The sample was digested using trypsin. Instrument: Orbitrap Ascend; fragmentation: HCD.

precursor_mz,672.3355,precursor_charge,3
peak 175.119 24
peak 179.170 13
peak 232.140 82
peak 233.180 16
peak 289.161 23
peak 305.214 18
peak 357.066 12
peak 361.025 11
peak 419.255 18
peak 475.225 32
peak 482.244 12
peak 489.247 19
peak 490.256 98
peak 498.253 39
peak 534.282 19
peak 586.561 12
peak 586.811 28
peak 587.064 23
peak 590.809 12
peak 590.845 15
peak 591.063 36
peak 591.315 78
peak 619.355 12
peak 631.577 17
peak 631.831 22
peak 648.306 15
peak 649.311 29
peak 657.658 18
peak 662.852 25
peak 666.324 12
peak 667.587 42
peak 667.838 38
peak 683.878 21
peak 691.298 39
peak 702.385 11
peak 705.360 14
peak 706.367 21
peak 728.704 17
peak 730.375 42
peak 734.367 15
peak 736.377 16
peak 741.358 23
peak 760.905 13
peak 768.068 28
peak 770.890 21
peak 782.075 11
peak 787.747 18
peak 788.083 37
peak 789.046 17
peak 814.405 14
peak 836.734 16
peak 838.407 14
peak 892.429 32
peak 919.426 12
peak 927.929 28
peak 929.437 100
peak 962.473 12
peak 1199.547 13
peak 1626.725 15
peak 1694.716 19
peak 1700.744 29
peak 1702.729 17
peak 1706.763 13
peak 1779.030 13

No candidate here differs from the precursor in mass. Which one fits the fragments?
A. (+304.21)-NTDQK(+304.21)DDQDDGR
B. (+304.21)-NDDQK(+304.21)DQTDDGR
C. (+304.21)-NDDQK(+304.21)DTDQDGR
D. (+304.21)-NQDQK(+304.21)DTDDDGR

Choice C ((+304.21)-NDDQK(+304.21)DTDQDGR). Matched b and y ions: 4 for A, 9 for B, 11 for C and 4 for D.

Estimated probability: 99%
Peaks accounted for: y1+ 175.119, y2+ 232.140, y4+ 475.225, y6+ 691.298, y10++ 741.358, b1+ 419.255, b2+ 534.282, b3+ 649.311, b6++ 662.852, b8++ 770.890, b10++ 892.429, precursor-H2O+++ 666.324, whole tag 305.214